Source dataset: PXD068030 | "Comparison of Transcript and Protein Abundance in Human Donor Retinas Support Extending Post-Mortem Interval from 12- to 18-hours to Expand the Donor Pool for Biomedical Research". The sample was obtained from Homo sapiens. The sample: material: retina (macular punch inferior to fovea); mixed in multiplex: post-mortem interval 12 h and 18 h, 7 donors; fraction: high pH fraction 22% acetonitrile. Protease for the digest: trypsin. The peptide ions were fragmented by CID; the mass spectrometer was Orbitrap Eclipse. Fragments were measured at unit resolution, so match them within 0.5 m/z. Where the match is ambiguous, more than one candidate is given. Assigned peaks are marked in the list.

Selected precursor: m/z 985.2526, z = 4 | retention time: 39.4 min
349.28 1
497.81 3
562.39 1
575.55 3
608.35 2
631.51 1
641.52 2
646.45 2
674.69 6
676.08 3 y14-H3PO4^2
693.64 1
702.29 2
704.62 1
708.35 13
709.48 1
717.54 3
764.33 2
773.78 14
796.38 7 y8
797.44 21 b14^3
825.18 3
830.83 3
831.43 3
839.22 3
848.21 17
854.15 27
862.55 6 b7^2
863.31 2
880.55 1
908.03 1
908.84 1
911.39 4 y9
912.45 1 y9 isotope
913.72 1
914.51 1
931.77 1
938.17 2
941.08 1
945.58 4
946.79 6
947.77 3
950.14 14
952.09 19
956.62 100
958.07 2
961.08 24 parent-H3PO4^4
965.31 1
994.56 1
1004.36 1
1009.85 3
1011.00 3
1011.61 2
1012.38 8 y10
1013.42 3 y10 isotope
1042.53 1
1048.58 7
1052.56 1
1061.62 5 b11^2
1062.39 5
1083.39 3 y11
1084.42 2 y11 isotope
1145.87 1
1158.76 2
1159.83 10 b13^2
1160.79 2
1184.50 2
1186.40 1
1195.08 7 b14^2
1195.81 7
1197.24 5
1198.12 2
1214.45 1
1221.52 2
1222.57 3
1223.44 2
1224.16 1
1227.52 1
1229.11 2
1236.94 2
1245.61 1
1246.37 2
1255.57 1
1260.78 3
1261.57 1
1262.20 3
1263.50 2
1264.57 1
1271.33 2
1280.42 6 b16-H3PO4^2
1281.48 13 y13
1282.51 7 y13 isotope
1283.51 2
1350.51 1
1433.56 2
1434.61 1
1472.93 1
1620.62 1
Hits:
* (+304.21)-QEK(+304.21)PAEK(+304.21)PAETPVATS(+79.97)PTATDSTSGDSSR [very likely, 95%]
Monoisotopic mass: 3936.9775 Da
Share of listed intensity explained: 27%
Backbone bonds with an ion: 9 of 28
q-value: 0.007
Measured neutral mass: 3936.981 Da